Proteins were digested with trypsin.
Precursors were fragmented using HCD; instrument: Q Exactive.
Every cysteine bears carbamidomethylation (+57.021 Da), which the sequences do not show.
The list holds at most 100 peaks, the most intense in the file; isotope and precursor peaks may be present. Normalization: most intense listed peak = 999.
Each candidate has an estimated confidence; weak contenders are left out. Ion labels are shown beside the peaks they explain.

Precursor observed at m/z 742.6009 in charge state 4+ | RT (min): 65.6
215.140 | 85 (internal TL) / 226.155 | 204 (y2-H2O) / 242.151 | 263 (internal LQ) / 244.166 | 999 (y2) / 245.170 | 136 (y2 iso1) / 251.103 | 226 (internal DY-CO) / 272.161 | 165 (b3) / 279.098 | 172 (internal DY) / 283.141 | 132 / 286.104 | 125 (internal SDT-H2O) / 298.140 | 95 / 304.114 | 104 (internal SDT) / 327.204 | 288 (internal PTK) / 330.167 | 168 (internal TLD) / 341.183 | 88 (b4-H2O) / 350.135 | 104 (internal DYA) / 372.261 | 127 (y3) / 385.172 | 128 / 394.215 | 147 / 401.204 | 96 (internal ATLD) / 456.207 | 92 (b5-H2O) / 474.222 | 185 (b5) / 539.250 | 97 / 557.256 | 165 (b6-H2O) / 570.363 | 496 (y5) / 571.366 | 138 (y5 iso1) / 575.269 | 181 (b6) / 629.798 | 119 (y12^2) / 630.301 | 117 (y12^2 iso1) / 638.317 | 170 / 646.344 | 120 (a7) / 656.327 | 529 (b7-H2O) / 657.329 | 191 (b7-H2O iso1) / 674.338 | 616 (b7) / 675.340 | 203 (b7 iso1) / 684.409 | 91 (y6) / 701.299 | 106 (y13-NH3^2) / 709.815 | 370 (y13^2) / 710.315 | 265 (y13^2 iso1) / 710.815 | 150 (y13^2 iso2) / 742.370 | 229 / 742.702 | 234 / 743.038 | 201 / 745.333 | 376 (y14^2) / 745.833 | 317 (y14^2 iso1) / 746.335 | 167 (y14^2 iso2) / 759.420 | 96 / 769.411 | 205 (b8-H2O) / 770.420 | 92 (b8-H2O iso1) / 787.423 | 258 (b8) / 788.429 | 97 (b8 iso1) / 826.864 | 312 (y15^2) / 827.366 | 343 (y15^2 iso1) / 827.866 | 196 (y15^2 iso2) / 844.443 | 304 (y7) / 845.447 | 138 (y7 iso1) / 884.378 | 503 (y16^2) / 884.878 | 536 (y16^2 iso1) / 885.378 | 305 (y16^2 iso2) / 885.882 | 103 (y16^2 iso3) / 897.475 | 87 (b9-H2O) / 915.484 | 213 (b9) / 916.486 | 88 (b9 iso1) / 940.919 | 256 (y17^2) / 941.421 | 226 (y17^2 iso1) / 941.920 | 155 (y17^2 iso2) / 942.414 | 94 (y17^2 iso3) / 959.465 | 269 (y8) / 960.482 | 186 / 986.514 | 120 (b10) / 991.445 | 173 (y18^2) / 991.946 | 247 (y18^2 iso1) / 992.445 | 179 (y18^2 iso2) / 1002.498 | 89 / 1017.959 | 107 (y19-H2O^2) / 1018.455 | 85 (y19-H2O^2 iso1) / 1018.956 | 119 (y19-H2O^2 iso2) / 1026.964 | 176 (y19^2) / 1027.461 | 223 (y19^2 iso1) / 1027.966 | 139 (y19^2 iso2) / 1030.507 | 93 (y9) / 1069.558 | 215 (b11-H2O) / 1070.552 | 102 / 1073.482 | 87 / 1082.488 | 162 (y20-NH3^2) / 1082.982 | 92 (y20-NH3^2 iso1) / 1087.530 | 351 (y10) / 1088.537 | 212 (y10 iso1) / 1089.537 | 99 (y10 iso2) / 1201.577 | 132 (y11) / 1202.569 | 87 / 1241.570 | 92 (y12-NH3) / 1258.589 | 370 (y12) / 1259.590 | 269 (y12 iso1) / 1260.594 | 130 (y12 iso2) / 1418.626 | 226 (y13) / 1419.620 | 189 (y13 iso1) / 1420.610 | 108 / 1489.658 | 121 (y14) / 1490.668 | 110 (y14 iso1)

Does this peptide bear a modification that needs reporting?
No, there is none to report.

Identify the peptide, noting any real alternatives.
TGLSDTVLQATLDYACGNGADCNPTKPK
Confidence: 0.99